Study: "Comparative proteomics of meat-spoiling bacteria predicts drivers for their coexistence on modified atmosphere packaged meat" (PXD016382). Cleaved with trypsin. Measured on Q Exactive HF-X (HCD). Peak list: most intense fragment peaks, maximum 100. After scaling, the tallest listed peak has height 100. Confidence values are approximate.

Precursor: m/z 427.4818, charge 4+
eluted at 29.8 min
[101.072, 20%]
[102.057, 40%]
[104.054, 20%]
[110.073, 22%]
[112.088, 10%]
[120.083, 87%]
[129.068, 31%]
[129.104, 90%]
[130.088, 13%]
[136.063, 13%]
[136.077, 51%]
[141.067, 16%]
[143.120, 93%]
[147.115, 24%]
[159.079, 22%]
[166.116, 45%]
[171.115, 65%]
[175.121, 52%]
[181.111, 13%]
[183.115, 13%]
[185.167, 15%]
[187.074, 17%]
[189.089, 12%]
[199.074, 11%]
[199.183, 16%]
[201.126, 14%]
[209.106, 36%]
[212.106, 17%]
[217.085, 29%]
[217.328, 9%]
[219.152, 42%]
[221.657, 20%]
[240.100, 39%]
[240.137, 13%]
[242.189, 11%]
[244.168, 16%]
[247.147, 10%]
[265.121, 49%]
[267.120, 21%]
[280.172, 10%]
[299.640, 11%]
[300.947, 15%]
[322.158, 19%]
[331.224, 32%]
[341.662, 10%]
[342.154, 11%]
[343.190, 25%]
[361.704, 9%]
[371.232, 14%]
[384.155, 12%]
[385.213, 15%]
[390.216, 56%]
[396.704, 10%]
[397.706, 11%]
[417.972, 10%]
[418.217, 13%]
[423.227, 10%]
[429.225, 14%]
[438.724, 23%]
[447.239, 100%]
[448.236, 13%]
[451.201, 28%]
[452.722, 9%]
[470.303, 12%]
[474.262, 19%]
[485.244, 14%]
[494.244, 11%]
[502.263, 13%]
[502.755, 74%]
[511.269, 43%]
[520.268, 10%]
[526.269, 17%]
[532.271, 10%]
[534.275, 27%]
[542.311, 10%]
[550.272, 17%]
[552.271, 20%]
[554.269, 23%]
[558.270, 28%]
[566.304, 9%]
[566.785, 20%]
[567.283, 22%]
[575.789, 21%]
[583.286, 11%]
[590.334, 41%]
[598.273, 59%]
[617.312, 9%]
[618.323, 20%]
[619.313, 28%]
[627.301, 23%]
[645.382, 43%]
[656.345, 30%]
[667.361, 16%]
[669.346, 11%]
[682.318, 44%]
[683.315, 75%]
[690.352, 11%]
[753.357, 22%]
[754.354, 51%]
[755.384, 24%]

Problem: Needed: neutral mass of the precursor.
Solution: 1705.898 Da. Working: subtract the proton mass 1.00728 from the m/z, then multiply by 4.

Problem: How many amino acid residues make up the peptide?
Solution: Length: 14 residues.

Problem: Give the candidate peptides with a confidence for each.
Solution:
- LKEVSEQNGYIDRR (0.99)

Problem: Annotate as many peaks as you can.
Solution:
101.072: imm Q
102.057: imm E
112.088: imm R-17
136.077: imm Y
166.116: y2^2
175.121: y1
242.189: b2
280.172: y4^2
331.224: y2
361.704: y5^2
371.232: b3
390.216: y6^2
423.227: prec-17^4
429.225: y3-17
438.724: y7-17^2
447.239: y7^2
470.303: b4
502.263: y8-18^2
502.755: y8-17^2
511.269: y8^2
542.311: y4-17
566.785: y9-18^2
567.283: y9-17^2
575.789: y9^2
619.313: y10^2

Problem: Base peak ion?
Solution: The signal at m/z 447.239 corresponds to y7^2, namely the last 7 residues (NGYIDRR), charge 2+.

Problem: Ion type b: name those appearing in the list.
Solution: b2, b3 and b4.